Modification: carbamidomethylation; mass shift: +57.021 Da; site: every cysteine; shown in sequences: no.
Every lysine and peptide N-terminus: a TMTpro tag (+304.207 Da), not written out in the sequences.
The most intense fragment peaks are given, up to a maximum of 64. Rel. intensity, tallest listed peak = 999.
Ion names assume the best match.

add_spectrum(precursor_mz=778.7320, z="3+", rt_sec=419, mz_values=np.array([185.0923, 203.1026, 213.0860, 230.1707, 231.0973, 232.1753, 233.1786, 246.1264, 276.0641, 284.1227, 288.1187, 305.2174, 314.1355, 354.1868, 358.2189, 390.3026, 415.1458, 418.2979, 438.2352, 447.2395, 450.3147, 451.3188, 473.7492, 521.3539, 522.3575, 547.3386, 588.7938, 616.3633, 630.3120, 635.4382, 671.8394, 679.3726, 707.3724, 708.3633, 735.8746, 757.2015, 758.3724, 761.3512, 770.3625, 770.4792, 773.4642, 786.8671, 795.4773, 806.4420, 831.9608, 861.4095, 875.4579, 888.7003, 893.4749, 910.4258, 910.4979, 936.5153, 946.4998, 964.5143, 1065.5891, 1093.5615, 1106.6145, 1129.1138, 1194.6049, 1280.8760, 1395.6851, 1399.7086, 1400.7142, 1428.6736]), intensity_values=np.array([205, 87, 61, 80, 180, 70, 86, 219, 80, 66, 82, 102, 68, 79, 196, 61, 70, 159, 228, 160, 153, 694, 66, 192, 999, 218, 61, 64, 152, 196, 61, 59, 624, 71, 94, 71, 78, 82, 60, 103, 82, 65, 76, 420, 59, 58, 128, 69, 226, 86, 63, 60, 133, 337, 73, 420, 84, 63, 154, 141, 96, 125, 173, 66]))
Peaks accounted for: y1 at 451.3188; y2 at 522.3575; y3 at 635.4382; y4 at 795.4773; y5 at 910.4979; b1 at 418.2979; b2 at 547.3386; b3 at 707.3724; b4 at 806.4420; b5 at 893.4749; b6 at 964.5143; b7 at 1093.5615; b8 at 1194.6049; y5-NH3^2 at 447.2395; b5-H2O at 875.4579; b6-H2O at 946.4998; a1 at 390.3026; a3 at 679.3726; a6 at 936.5153; internal-TT-H2O at 185.0923; internal-TT at 203.1026; internal-ET-H2O at 213.0860; internal-ET at 231.0973; internal-DC at 276.0641; internal-SAE at 288.1187; whole tag at 305.2174
Matches: {"IECVSAETTEDCIAK": 0.99}
Modified residues: only the fixed ones
Chemical formula: C85[13C]14H166N20[15N]4O35S2
Precursor error: +0.1 ppm
Intensity explained: 62%
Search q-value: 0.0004
Protein match: Serotransferrin (TF, P02787)
Protein positions: 385-399
Order not shown by the fragments: T9-E10

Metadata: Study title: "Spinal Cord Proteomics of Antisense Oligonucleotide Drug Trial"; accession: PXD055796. Source species: Homo sapiens. Sample details: run type: fraction series; material: spinal cord tissue; extract: high-pH reversed-phase peptide fraction; fraction: 58. The digest was prepared with trypsin. The mass spectrometer used was Orbitrap Astral, with HCD as the fragmentation method.